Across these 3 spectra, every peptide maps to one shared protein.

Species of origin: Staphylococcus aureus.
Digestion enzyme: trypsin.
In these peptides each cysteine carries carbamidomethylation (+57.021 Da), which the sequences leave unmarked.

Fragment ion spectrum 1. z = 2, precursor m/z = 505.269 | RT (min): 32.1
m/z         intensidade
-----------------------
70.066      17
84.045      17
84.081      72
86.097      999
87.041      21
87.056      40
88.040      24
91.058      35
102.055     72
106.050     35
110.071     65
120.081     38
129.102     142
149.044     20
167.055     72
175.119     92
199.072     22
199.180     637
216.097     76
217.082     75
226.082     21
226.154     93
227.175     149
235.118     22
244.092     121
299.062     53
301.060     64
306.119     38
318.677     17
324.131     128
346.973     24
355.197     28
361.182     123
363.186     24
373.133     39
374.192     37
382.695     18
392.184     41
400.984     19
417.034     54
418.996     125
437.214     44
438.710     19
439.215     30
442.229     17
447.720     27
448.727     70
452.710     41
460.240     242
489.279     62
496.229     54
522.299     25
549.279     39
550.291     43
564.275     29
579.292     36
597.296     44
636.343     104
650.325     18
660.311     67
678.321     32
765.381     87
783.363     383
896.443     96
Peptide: IIGEHPKES
Confidence in the match: very strong
Interpreted peaks:
- 70.066: imm. P
- 84.045: imm. E-H2O
- 84.081: imm. K-NH3
- 86.097: imm. L/I
- 88.040: y1-H2O
- 102.055: imm. E
- 106.050: y1
- 110.071: imm. H
- 199.180: a2
- 217.082: y2-H2O
- 226.154: internal-PK
- 227.175: b2
- 235.118: internal-HP
- 306.119: internal-GEH-H2O
- 324.131: internal-GEH
- 355.197: internal-PKE
- 363.186: y3
- 392.184: y7²⁺
- 437.214: internal-IGEH
- 442.229: y4-H2O
- 448.727: y8²⁺
- 460.240: y4
- 522.299: a5
- 550.291: b5
- 579.292: y5-H2O
- 597.296: y5
- 783.363: y7
- 896.443: y8
Probable second peptide in the scan: NEEFKGER [z=2] - y1 175.119, b2 244.092, y3 361.182, b3 373.133, y4 489.279, y5 636.343

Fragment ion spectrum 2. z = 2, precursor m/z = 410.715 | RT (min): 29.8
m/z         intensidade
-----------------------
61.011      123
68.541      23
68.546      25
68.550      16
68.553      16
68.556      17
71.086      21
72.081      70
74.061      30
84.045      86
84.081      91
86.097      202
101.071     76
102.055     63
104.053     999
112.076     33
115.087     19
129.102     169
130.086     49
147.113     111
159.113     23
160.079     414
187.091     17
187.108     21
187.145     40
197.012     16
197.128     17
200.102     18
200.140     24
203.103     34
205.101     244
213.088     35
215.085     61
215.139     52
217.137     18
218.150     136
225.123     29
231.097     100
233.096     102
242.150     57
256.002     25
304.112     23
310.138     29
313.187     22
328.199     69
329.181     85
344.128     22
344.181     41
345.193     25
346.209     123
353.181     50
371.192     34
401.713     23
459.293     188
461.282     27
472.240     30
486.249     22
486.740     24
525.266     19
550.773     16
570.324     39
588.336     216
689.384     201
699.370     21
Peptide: MTEIQAK
Confidence in the match: very strong
Interpreted peaks:
- 74.061: imm. T
- 84.045: imm. E-H2O
- 84.081: imm. K-NH3
- 86.097: imm. L/I
- 101.071: imm. Q
- 102.055: imm. E
- 104.053: imm. M
- 129.102: y1-H2O
- 130.086: y1-NH3
- 147.113: y1
- 200.102: internal-QA
- 200.140: y2-H2O
- 203.103: internal-TE-CO
- 205.101: a2
- 213.088: internal-TE-H2O
- 215.085: b2-H2O
- 218.150: y2
- 231.097: internal-TE
- 233.096: b2
- 242.150: internal-IQ
- 313.187: internal-IQA
- 328.199: y3-H2O
- 329.181: y3-NH3
- 344.128: b3-H2O
- 344.181: internal-TEI
- 345.193: y6²⁺
- 346.209: y3
- 353.181: internal-EIQ-H2O
- 371.192: internal-EIQ
- 401.713: p-H2O²⁺
- 459.293: y4
- 472.240: internal-TEIQ
- 570.324: y5-H2O
- 588.336: y5
- 689.384: y6

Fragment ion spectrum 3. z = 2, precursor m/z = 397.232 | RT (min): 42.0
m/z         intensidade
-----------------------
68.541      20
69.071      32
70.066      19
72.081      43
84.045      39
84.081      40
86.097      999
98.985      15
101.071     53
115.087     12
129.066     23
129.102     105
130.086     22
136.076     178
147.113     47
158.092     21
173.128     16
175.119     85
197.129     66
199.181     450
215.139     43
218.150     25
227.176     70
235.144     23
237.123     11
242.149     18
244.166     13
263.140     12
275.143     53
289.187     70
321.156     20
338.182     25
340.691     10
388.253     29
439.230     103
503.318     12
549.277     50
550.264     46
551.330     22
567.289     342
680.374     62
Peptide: IIGEHPK
Confidence in the match: strong
Interpreted peaks:
- 70.066: imm. P
- 84.045: imm. E-H2O
- 84.081: imm. K-NH3
- 86.097: imm. L/I
- 129.102: y1-H2O
- 130.086: y1-NH3
- 147.113: y1
- 199.181: a2
- 227.176: b2
- 244.166: y2
- 275.143: y5-H2O²⁺
- 340.691: y6²⁺
- 549.277: y5-H2O
- 550.264: y5-NH3
- 567.289: y5
- 680.374: y6

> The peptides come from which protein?
UDP-N-acetylenolpyruvoylglucosamine reductase (murB, P61431).

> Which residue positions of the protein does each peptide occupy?
MTEIQAK (199-205), IIGEHPK (299-305), IIGEHPKES (299-307).

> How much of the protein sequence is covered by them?
16 of 307 residues (5%).